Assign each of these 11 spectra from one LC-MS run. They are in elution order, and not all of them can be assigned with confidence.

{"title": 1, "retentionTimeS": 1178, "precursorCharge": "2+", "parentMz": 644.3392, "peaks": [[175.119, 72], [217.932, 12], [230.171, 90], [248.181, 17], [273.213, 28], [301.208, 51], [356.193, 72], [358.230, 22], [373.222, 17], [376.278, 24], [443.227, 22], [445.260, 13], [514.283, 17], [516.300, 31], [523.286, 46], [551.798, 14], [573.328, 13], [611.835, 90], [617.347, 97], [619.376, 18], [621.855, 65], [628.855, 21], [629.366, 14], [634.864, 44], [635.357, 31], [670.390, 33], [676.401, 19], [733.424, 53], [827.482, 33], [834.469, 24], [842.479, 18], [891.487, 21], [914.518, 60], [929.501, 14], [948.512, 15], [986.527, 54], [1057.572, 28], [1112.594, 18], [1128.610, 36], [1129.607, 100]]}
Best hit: GGAGPGGTGGGWK(tmt)
Assignment confidence: 99%
Elemental formula: C53[13C]4H87N16[15N]O17; Calculated monoisotopic mass: 1286.6570 Da; Mass error: +5.3 ppm; Protein match: Golgi apparatus protein 1 (Glg1, Q62638); Precursor neutral mass: 1286.664 Da
Labelled peaks: 376.278: y1, 619.376: y3, 676.401: y4, 733.424: y5, 834.469: y6, 891.487: y7, 948.512: y8, 523.286: y9^2, 551.798: y10^2, 514.283: y9-H2O^2, 230.171: intact tag

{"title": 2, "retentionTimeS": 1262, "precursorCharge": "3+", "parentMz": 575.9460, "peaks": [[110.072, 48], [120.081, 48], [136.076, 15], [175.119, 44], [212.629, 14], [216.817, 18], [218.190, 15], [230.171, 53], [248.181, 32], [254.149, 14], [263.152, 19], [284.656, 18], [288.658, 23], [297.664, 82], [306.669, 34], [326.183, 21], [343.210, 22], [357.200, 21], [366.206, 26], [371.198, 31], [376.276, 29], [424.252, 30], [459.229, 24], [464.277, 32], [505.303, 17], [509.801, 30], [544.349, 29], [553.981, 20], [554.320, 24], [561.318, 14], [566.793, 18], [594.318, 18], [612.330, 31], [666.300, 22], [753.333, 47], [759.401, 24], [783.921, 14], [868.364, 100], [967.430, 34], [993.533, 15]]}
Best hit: (tmt)-GHTSFVN(deam)SC(cam)YPAR
Assignment confidence: 99%
Elemental formula: C72[13C]4H113N20[15N]O23S; Calculated monoisotopic mass: 1724.8143 Da; Mass error: +1.1 ppm; Precursor neutral mass: 1724.816 Da
Labelled peaks: 175.119: y1, 343.210: y3, 666.300: y5, 753.333: y6, 868.364: y7, 967.430: y8, 424.252: b2, 212.629: b2^2, 263.152: b3^2, 612.330: b4, 306.669: b4^2, 759.401: b5, 326.183: y3-NH3, 254.149: b3-H2O^2, 594.318: b4-H2O, 297.664: b4-H2O^2, 371.198: b5-H2O^2, 110.072: imm(H), 120.081: imm(F), 136.076: imm(Y), 230.171: intact tag

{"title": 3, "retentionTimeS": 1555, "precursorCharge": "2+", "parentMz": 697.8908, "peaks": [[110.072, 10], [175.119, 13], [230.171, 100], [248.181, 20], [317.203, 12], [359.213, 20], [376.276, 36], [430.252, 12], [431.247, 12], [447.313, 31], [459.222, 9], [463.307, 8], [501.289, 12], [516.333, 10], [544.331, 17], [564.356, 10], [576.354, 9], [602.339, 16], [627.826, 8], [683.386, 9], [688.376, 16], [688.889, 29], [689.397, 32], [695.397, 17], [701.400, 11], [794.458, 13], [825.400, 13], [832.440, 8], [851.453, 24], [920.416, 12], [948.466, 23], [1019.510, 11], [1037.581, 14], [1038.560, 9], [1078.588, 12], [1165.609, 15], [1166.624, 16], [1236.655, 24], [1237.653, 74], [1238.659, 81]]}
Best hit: (tmt)-SGGIGSMEAK(tmt)
Assignment confidence: 99%
Elemental formula: C53[13C]8H105N13[15N]2O19S; Calculated monoisotopic mass: 1393.7641 Da; Mass error: +2.1 ppm; Protein match: Phosphoribosylformylglycinamidine synthase (Pfas, D4AB17); Precursor neutral mass: 1393.767 Da
Labelled peaks: 376.276: y1, 447.313: y2, 576.354: y3, 851.453: y6, 1078.588: y9, 317.203: b1, 431.247: b3, 544.331: b4, 688.376: b6, 948.466: b8, 1019.510: b9, 689.397: y4-H2O, 516.333: a4, 688.889: precursor-H2O^2, 230.171: intact tag

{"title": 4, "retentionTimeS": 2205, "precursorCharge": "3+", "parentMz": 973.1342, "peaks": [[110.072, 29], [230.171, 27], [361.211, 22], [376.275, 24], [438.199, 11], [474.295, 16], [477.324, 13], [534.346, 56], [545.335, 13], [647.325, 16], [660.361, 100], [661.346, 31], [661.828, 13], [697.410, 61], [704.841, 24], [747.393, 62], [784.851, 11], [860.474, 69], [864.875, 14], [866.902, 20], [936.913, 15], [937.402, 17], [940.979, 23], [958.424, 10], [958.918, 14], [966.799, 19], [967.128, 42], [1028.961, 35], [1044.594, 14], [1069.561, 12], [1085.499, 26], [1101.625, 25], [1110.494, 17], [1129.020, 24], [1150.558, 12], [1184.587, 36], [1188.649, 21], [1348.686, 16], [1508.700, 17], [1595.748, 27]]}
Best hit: (tmt)-MLADSPPQDHSC(cam)C(cam)SGALYYGTK(tmt) isolated at M+1
Assignment confidence: 99%
Elemental formula: C119[13C]8H196N30[15N]2O40S3; Calculated monoisotopic mass: 2915.3658 Da; Precursor neutral mass: 2916.381 Da (M+1 peak)
Labelled peaks: 376.275: y1, 477.324: y2, 534.346: y3, 697.410: y4, 860.474: y5, 1044.594: y7, 1101.625: y8, 1188.649: y9, 1348.686: y10, 1508.700: y11, 1595.748: y12, 866.902: y13^2, 1085.499: y17^2, 1129.020: y18^2, 361.211: b1, 474.295: b2, 545.335: b3, 660.361: b4, 747.393: b5, 1069.561: b8, 1184.587: b9, 704.841: b11^2, 784.851: b12^2, 864.875: b13^2, 1028.961: b17^2, 1110.494: b18^2, 966.799: precursor-H2O^3, 967.128: precursor-NH3^3, 438.199: int(PPQD), 110.072: imm(H), 230.171: intact tag

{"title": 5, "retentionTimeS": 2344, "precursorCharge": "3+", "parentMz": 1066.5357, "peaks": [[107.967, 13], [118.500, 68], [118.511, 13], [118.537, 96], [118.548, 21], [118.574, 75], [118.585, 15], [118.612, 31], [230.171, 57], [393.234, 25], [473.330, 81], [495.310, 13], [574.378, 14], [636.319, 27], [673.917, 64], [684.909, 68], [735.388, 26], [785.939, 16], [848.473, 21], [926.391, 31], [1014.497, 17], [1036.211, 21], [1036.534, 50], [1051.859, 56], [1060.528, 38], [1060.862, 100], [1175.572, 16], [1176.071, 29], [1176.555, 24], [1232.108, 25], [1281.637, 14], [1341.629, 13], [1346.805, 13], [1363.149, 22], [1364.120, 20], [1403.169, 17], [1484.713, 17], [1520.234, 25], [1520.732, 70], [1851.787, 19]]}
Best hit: (tmt)-YNEVLTQC(cam)C(cam)TESDK(tmt)AAC(cam)LTPK(tmt) with a sodium ion in place of a proton (+21.982 Da); the site is not settled
Assignment confidence: 40%
Precursor neutral mass: 3196.585 Da
Labelled peaks: 473.330: y2, 574.378: y3, 673.917: y8^2, 785.939: y10^2, 1175.572: y16^2, 1232.108: y17^2, 1281.637: y18^2, 1403.169: y20^2, 393.234: b1, 636.319: b3, 735.388: b4, 848.473: b5, 1851.787: b13, 1176.071: b16^2, 1363.149: b19^2, 1060.528: precursor-H2O^3, 1060.862: precursor-NH3^3, 230.171: intact tag

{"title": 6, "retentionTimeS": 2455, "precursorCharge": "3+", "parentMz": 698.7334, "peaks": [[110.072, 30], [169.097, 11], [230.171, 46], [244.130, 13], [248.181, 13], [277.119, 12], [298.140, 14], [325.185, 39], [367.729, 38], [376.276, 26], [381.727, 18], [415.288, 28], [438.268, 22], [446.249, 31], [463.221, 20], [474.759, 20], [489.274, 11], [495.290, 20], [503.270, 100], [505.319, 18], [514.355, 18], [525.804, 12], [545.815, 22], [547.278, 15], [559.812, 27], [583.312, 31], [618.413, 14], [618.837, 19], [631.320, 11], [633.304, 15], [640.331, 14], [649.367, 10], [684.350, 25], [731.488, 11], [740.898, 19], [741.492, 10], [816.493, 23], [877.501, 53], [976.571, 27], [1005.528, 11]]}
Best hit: (tmt)-AHGPGLEGGLVGK(tmt)PAEF
Assignment confidence: 99%
Elemental formula: C90[13C]8H154N22[15N]2O26; Calculated monoisotopic mass: 2093.1675 Da; Mass error: +5.2 ppm; Protein match: Filamin B (Flnb, A0A0G2JXT8); Precursor neutral mass: 2093.178 Da
Labelled peaks: 463.221: y4, 877.501: y6, 976.571: y7, 438.268: b2, 495.290: b3, 649.367: b5, 325.185: b5^2, 381.727: b6^2, 446.249: b7^2, 474.759: b8^2, 1005.528: b9, 503.270: b9^2, 559.812: b10^2, 816.493: b13^2, 277.119: y2-H2O, 169.097: int(PA), 298.140: int(PAE), 415.288: int(GK(tmt)), 514.355: int(VGK(tmt)), 110.072: imm(H), 230.171: intact tag

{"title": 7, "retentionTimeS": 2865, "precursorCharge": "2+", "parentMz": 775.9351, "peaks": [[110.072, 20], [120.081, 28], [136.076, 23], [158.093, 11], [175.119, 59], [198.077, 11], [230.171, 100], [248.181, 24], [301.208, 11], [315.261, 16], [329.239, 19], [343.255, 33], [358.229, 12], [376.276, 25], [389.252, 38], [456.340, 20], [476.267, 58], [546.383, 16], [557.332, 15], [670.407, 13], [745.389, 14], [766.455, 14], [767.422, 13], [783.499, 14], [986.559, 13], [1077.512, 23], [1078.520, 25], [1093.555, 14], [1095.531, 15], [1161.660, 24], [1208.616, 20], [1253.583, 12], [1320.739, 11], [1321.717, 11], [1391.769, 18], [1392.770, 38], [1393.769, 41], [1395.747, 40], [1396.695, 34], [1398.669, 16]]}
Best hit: (tmt)-IIQMAAEYVQR
Assignment confidence: 70%
Precursor neutral mass: 1549.856 Da
Labelled peaks: 175.119: y1, 1095.531: y9, 1208.616: y10, 343.255: b1, 456.340: b2, 986.559: b7, 158.093: y1-NH3, 1077.512: y9-H2O, 315.261: a1, 767.422: precursor-NH3^2, 136.076: imm(Y), 230.171: intact tag, 1078.520: y9-H2O 13C

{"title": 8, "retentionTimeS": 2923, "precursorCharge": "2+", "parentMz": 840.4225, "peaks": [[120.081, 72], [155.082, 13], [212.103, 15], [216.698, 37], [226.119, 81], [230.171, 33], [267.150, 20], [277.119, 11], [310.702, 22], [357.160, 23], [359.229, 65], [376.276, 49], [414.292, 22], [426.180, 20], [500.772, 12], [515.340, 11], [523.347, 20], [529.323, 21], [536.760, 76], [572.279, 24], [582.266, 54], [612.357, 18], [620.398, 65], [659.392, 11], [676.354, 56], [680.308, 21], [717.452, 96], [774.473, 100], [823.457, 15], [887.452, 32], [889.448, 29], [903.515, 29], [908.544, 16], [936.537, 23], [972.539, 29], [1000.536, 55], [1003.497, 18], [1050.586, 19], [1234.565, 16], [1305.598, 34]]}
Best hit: (tmt)-GEIM(ox)PNIPQMSAF
Assignment confidence: 70%
Precursor neutral mass: 1678.830 Da
Labelled peaks: 680.308: y6, 529.323: b3, 676.354: b4, 887.452: b6, 1000.536: b7, 612.357: b4-CH4SO, 823.457: b6-CH4SO, 936.537: b7-CH4SO, 972.539: a7, 120.081: imm(F), 230.171: intact tag

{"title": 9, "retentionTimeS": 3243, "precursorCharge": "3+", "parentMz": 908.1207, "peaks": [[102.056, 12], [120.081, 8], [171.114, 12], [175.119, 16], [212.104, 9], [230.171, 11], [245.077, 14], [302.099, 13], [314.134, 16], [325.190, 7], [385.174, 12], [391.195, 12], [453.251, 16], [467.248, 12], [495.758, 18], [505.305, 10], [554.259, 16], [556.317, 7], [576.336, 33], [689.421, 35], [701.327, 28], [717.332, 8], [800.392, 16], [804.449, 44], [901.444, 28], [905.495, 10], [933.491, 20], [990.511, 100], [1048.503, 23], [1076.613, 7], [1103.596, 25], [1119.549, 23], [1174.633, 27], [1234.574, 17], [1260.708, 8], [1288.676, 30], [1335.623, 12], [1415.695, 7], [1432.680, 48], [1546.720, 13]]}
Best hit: (tmt)-AGFALDEGLANPTDAFTVFYSER isolated at M+2
Assignment confidence: 99%
Elemental formula: C121[13C]4H183N28[15N]O39; Calculated monoisotopic mass: 2719.3333 Da; Precursor neutral mass: 2721.340 Da (M+2 peak)
Labelled peaks: 175.119: y1, 391.195: y3, 554.259: y4, 701.327: y5, 800.392: y6, 901.444: y7, 1048.503: y8, 1119.549: y9, 1234.574: y10, 1335.623: y11, 1432.680: y12, 1546.720: y13, 576.336: b4, 689.421: b5, 804.449: b6, 933.491: b7, 990.511: b8, 1103.596: b9, 1174.633: b10, 1288.676: b11, 905.495: a7, 171.114: int(GL), 212.104: int(NP), 245.077: int(DE), 302.099: int(DEG), 314.134: int(PTD), 385.174: int(PTDA), 102.056: imm(E), 120.081: imm(F), 230.171: intact tag

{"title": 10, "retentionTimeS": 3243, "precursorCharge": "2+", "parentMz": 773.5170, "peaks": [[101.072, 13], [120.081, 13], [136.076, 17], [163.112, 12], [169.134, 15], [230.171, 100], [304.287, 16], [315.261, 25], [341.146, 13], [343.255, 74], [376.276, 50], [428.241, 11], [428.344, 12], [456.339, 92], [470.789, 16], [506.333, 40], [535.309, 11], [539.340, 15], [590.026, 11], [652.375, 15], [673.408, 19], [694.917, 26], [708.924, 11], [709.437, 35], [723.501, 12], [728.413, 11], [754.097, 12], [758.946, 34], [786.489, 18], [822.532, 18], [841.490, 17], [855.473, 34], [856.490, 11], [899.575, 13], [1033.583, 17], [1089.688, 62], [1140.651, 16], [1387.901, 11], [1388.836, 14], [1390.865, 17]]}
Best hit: (tmt)-LLPAVLGLYK(tmt) isolated at M+1
Assignment confidence: 99%
Elemental formula: C70[13C]8H131N13[15N]2O16; Calculated monoisotopic mass: 1544.0107 Da; Protein match: Maestro heat-like repeat family member 1 (Mroh1, A0A0G2JV05); Precursor neutral mass: 1545.019 Da (M+1 peak)
Labelled peaks: 376.276: y1, 539.340: y2, 822.532: y5, 1089.688: y8, 343.255: b1, 456.339: b2, 723.501: b5, 315.261: a1, 428.344: a2, 136.076: imm(Y), 230.171: intact tag

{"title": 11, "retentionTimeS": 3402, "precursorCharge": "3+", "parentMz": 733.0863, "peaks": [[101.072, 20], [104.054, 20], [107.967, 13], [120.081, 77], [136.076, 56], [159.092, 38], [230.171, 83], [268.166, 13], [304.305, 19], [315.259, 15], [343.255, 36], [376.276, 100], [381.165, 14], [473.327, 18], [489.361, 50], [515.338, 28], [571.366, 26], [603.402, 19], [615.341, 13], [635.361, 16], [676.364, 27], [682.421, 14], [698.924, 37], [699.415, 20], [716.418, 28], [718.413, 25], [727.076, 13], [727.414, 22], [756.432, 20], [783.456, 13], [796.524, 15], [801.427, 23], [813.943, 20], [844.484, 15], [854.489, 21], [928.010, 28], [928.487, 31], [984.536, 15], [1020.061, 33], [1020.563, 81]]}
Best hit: (tmt)-ILDDDTIITTLENLK(tmt) + a sodium ion in place of a proton (+21.982 Da) (site open)
Assignment confidence: 90%
Precursor neutral mass: 2196.237 Da
Labelled peaks: 376.276: y1, 489.361: y2, 603.402: y3, 698.924: y10^2, 756.432: y11^2, 813.943: y12^2, 928.010: y14^2, 343.255: b1, 571.366: b3, 801.427: b5, 315.259: a1, 727.076: precursor-H2O^3, 727.414: precursor-NH3^3, 230.171: intact tag

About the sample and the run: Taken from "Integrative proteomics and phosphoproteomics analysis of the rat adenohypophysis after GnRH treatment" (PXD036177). Organism(s): Rattus norvegicus. The sample: material: adenohypophysis; multiplexed conditions: negative control and GnRH (gonadorelin) treated. Protease for the digest: trypsin. Run on Q Exactive HF, fragmented with HCD.